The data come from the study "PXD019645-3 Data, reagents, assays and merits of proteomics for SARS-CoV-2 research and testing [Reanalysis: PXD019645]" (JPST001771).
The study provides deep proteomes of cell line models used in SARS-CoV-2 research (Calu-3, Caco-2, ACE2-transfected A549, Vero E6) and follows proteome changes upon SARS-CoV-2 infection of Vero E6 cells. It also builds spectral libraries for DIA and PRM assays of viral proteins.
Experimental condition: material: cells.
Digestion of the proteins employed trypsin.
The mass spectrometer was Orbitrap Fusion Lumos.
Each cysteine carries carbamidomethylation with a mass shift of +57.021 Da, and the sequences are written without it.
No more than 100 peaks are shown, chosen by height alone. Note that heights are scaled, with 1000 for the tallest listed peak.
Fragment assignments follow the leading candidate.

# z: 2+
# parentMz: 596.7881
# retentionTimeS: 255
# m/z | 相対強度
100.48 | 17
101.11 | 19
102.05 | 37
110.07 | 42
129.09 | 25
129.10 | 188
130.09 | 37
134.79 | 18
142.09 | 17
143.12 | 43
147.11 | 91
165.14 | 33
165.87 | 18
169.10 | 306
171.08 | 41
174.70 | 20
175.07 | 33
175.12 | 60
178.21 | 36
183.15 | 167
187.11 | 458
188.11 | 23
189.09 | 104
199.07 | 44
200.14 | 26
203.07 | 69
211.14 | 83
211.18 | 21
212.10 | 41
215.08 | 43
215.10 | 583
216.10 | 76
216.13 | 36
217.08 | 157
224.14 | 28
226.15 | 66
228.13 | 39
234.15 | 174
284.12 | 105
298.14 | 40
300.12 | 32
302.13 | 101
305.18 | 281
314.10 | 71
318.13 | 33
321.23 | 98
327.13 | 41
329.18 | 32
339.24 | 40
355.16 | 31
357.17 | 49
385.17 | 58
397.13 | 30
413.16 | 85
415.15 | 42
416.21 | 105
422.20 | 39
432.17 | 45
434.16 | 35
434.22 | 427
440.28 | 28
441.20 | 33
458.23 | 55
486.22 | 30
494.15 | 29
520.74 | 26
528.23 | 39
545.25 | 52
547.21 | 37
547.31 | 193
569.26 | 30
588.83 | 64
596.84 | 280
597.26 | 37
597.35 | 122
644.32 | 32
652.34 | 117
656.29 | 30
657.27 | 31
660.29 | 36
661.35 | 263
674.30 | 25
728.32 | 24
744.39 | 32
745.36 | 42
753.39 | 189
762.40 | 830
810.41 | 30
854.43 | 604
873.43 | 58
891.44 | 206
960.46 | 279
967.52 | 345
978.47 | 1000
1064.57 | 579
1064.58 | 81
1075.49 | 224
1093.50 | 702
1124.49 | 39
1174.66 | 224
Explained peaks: 101.11 [immonium K], 102.05 [immonium E], 129.10 [y1-H2O], 130.09 [y1-NH3], 147.11 [y1], 175.07 [DS-CO internal], 187.11 [a2], 188.11 [a2 iso1], 189.09 [SE-CO internal], 199.07 [SE-H2O internal], 200.14 [NI-CO internal], 203.07 [DS internal], 215.10 [b2], 216.13 [y2-H2O], 217.08 [SE internal], 228.13 [NI internal], 234.15 [y2], 284.12 [b3-H2O], 300.12 [SET-H2O internal], 302.13 [b3], 305.18 [y3], 318.13 [SET internal], 329.18 [TNI internal], 357.17 [NIE internal], 413.16 [b4-H2O], 416.21 [y4-H2O], 432.17 [SETN internal], 434.22 [y4], 547.31 [y5], 644.32 [y6-NH3], 661.35 [y6], 744.39 [y7-H2O], 762.40 [y7], 873.43 [y8-H2O], 891.44 [y8], 960.46 [y9-H2O], 978.47 [y9], 1075.49 [y10-H2O], 1093.50 [y10]
Peptide: VDSETNIEASK
Confidence in the match: near certain
Precursor error: -0.2 ppm | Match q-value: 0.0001 | Observed mass: 1191.562 Da | Order not fixed by the main ion series: none